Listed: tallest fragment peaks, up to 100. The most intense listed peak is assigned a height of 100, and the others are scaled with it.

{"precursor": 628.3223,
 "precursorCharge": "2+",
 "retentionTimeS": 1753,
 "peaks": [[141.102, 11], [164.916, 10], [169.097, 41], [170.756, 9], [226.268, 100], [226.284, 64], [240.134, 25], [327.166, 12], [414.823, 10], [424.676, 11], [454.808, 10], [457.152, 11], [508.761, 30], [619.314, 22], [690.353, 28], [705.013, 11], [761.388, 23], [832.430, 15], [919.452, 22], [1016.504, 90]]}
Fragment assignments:
ion	m/z
a2	141.102
b2	169.097
b3	240.134
internal AAPS	327.166
y12++	508.761
y7	619.314
y8	690.353
y9	761.388
y10	832.430
y11	919.452
y12	1016.504
Proposed sequence: PAAPSAAATASAGGR
Estimated probability: 0.99
Modified residues: none
Mass error: -1.3 ppm
Explained intensity: 58%
Protein match: Acetyltransferase component of pyruvate dehydrogenase complex (CHLRE_09g386735v5, A0A2K3DCF4)
Location: 303-317
Protein's organism: Chlamydomonas reinhardtii
Order not shown by the fragments: P1-A2, T9-R15

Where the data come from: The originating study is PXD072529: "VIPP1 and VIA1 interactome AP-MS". The study's record names Synechocystis sp. PCC 6803 and Chlamydomonas reinhardtii. The digestion used trypsin. The data were collected using HCD fragmentation.